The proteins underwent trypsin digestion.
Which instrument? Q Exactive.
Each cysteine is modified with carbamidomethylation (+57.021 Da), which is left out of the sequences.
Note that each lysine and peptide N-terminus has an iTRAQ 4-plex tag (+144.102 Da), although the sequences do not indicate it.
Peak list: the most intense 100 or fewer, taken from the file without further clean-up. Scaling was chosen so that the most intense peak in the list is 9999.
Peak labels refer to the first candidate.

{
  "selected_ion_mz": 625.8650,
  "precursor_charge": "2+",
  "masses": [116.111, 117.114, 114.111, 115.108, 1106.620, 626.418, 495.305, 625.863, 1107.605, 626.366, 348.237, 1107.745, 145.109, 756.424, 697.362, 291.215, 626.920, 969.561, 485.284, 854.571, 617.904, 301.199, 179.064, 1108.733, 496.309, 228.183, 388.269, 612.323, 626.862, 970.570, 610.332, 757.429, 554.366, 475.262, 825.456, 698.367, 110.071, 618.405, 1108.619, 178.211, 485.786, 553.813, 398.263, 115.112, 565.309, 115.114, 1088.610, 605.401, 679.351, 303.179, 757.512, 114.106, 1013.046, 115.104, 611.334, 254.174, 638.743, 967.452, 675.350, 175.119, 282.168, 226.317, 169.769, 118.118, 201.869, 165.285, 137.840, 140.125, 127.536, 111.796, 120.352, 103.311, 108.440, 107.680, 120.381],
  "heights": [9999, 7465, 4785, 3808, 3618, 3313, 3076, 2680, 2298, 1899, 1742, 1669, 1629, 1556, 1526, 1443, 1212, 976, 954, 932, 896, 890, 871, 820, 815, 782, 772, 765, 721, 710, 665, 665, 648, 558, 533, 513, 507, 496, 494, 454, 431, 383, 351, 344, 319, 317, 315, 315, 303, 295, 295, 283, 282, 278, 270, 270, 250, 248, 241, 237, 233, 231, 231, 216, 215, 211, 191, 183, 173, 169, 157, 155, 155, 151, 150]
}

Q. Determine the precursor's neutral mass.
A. Applying (m/z − 1.00728) × 2 yields 1249.715 Da.

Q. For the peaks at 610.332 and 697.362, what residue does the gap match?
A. Peak-to-peak difference 87.030; matches serine (S), residue mass 87.032.

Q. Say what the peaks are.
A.
291.215: y1
348.237: y2
495.305: y3
610.332: y4
697.362: y5
969.561: y6
485.284: y6²⁺
282.168: b1
554.366: b2
756.424: b4
679.351: y5-H2O
254.174: a1
625.863: p²⁺
475.262: int(KSD)
110.071: Imm-H
145.109: intact tag
114.106: reporter
114.111: reporter
115.104: reporter
115.108: reporter
115.112: reporter
115.114: reporter
116.111: reporter
117.114: reporter
118.118: reporter 13C
485.786: y6²⁺ 13C
496.309: y3 13C
611.334: y4 13C
626.366: p²⁺ 13C
626.862: p²⁺ 13C2
698.367: y5 13C
757.429: b4 13C
970.570: y6 13C

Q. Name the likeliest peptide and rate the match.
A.
  HKSDFGK 0.99

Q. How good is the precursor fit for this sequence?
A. Calculation gives m/z 625.8645, hence an error of +0.8 ppm.

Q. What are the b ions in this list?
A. b1, b2 and b4.

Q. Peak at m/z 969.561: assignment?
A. The peak at m/z 969.561 comes from y6, that is, the last 6 residues (KSDFGK), charge 1+.

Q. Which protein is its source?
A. Calreticulin (Calr, P14211), residues 42 to 48.